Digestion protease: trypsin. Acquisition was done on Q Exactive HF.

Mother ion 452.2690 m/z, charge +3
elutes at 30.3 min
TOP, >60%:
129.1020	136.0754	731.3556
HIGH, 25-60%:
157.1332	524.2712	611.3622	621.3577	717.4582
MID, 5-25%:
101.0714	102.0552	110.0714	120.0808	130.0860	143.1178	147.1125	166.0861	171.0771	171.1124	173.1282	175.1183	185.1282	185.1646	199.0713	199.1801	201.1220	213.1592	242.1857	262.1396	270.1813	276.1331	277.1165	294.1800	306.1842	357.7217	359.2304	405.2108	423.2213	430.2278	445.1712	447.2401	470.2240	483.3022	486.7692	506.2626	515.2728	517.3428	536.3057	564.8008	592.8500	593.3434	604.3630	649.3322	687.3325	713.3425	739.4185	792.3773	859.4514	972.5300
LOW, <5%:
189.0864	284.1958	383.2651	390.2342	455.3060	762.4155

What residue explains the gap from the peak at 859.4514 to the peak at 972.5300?
The step is 113.0786; leucine or isoleucine (L/I) has residue mass 113.0841 and matches it.

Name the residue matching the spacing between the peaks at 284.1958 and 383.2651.
The observed gap, 99.0693, agrees with the residue mass of valine (V), 99.0684.

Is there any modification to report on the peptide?
No modification to report.

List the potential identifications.
LGIVLKPEDKDK
Assignment confidence: 0.99

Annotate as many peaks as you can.
102.0552 E immonium, 129.1020 y1-H2O, 130.0860 y1-NH3, 143.1178 a2, 147.1125 y1, 171.1124 b2, 262.1396 y2, 270.1813 internal GIV, 284.1958 b3, 383.2651 b4, 390.2342 y3, 430.2278 y7++, 470.2240 internal KPED, 486.7692 y8++, 536.3057 y9++, 592.8500 y10++, 621.3577 y11++, 713.3425 y6-H2O, 731.3556 y6, 859.4514 y7, 972.5300 y8

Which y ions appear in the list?
y1, y2, y3, y6, y7, y8, y9, y10 and y11.

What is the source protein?
Tr-type G domain-containing protein (A0A7M7G7I0), residues 305 to 316.

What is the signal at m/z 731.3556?
The ion y6 gives the peak at m/z 731.3556; it corresponds to the last 6 residues (PEDKDK), charge 1+.